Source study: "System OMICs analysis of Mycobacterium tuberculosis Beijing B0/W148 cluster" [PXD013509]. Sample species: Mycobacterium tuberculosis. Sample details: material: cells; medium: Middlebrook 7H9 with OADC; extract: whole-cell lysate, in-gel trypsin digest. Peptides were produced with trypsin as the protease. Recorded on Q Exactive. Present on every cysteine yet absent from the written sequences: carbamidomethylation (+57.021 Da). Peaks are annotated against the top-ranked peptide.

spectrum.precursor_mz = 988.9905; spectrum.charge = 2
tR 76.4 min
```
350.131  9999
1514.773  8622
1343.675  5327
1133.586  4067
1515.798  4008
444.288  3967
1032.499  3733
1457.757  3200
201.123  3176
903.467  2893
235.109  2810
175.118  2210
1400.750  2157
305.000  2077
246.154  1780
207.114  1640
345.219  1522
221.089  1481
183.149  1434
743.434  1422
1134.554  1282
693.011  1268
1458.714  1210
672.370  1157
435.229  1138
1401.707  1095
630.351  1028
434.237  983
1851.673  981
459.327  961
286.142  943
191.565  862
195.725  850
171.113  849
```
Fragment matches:
m/z 175.118: y1
m/z 246.154: y2
m/z 345.219: y3
m/z 444.288: y4
m/z 630.351: y6
m/z 743.434: y7
m/z 903.467: y8
m/z 1032.499: y9
m/z 1343.675: y12
m/z 1457.757: y14
m/z 1514.773: y15
m/z 235.109: b2
m/z 350.131: b3
m/z 207.114: a2
m/z 171.113: internal IG
Interpretation: YADIGGGPLTECLADVVAR
Confidence: 99%
Mods: only the fixed ones; Chemical formula: C85H137N23O29S; Calculated mass: 1975.9673 Da; Precursor mass error: -0.4 ppm; Intensity explained: 62%; Bonds covered: 13 of 18; From protein: 2,3-bisphosphoglycerate-dependent phosphoglycerate mutase (gpmA, P9WIC9); Location: 141-159; Protein's organism: Mycobacterium tuberculosis